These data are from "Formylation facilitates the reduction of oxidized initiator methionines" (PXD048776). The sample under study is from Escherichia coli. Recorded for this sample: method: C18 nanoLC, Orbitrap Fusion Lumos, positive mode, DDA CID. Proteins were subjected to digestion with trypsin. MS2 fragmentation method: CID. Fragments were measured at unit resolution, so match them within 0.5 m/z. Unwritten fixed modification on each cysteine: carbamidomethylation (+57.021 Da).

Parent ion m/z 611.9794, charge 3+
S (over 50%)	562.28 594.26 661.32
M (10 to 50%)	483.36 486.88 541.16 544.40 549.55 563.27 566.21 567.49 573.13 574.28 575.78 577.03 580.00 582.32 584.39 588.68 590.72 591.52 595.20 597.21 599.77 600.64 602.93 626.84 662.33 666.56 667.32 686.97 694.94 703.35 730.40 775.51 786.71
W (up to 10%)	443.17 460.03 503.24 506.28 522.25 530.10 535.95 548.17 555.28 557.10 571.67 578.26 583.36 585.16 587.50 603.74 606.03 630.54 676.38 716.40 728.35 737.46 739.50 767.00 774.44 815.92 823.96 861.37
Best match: GLLQAVDDFTAEAQLDK
How sure: highly likely, 90%
Alternative assignments: none in contention
Chemical formula: C80H128N20O29
Calculated mass: 1832.9156 Da
Share of listed intensity explained: 10%
Bond coverage: 6 of 16
From protein: Nucleoid-associated protein YejK (yejK, Q8XE68)
Ions assigned: 503.24 = y4 | 703.35 = y6 | 774.44 = y7 | 626.84 = y11^2 | 676.38 = y12^2 | 483.36 = b5 | 582.32 = b6 | 666.56 = b13^2 | 730.40 = b14^2 | 583.36 = b6 iso1